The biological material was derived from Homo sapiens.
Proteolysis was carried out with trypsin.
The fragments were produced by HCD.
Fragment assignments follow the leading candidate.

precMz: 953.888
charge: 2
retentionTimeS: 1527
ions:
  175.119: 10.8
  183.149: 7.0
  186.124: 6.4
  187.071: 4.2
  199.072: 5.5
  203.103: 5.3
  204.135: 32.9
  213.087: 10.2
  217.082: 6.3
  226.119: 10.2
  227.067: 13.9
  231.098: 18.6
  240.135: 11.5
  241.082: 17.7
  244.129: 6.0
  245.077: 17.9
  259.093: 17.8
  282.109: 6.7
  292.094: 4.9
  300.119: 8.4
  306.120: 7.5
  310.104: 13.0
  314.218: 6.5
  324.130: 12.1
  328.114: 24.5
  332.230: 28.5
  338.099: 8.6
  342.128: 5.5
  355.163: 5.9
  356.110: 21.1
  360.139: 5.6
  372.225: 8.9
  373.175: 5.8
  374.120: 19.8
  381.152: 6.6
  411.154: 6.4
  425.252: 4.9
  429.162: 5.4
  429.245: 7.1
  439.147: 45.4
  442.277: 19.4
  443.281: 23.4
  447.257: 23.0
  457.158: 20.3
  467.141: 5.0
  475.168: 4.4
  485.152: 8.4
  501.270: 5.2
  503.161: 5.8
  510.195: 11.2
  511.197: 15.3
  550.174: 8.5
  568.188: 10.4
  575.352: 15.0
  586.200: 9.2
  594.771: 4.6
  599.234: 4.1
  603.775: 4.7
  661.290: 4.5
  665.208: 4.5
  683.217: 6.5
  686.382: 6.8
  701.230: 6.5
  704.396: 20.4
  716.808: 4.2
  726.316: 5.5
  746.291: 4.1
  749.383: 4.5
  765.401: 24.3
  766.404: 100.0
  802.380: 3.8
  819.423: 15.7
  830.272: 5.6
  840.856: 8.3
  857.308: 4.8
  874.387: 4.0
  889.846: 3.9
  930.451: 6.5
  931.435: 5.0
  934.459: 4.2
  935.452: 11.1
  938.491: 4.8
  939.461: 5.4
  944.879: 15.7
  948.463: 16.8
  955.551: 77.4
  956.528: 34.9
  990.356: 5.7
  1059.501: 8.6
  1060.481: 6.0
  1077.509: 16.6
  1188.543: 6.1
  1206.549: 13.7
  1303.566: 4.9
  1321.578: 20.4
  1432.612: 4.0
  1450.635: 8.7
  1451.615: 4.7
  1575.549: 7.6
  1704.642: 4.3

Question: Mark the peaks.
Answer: y2-H2O+ (186.124); a2+ (199.072); internal TE-CO (203.103); y2+ (204.135); internal TE-H2O (213.087); internal DT (217.082); b2+ (227.067); internal TE (231.098); internal EE-H2O (241.082); internal KD (244.129); internal ED (245.077); internal EE (259.093); a3+ (300.119); b3-H2O+ (310.104); y3-H2O+ (314.218); b3+ (328.114); y3+ (332.230); internal TEE-H2O (342.128); internal DEK-H2O (355.163); internal EED-H2O (356.110); internal TEE (360.139); internal KDK (372.225); internal DEK (373.175); internal EED (374.120); a4+ (429.162); y4-H2O+ (429.245); b4-H2O+ (439.147); y4+ (447.257); b4+ (457.158); internal DTEE (475.168); internal EKDK (501.270); internal EEDE (503.161); b5-H2O+ (568.188); y5+ (575.352); b5+ (586.200); y10-H2O++ (594.771); y10++ (603.775); y11++ (661.290); b6-H2O+ (683.217); y6-H2O+ (686.382); b6+ (701.230); y6+ (704.396); y12-H2O++ (716.808); y7+ (819.423); b7+ (830.272); y14++ (840.856); y8-H2O+ (930.451); y8-NH3+ (931.435); parent-H2O++ (944.879); y8+ (948.463); y9-H2O+ (1059.501); y9-NH3+ (1060.481); y9+ (1077.509); y10-H2O+ (1188.543); y10+ (1206.549); y11-H2O+ (1303.566); y11+ (1321.578); y12-H2O+ (1432.612); b13+ (1575.549)

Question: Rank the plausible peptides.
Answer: (pyro)-QDTEEDEEEDEKDKGK, 99%